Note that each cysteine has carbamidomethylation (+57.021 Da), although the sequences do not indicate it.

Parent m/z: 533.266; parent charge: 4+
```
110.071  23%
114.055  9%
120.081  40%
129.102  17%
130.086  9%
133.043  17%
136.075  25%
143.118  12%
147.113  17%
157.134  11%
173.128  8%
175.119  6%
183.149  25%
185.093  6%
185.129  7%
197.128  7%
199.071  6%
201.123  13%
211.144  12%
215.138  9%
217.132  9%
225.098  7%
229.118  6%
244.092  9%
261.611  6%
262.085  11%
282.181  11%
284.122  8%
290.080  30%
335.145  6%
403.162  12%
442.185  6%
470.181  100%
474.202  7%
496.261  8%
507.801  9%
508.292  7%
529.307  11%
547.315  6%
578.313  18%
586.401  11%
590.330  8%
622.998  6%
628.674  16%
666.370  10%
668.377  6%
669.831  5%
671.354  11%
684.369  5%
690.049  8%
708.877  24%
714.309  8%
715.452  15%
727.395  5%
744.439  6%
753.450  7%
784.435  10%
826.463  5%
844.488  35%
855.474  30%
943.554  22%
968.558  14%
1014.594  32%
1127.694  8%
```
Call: HSMNPFCEIAVEEAVRLK (prob. 99%)
Mods: only the fixed ones
Share of listed intensity explained: 59%
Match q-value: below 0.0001
Interpreted peaks: 110.071 imm. H; 120.081 imm. F; 129.102 y1-H2O; 130.086 y1-NH3; 133.043 imm. C(cam); 147.113 y1; 157.134 int IA-CO; 185.129 int IA; 201.123 int VE-CO; 225.098 b2; 229.118 int VE; 262.085 int CE-CO; 284.122 b5²⁺; 290.080 int CE; 403.162 int CEI; 442.185 a4; 470.181 b4; 474.202 int CEIA; 507.801 y9²⁺; 586.401 y5; 708.877 y12²⁺; 714.309 b6; 715.452 y6; 826.463 y7-H2O; 844.488 y7; 943.554 y8; 1014.594 y9; 1127.694 y10

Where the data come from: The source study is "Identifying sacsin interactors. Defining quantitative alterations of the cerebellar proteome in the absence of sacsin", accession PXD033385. Species listed for the study: Homo sapiens and Mus musculus. Digestion of the proteins employed trypsin. Acquired with HCD fragmentation.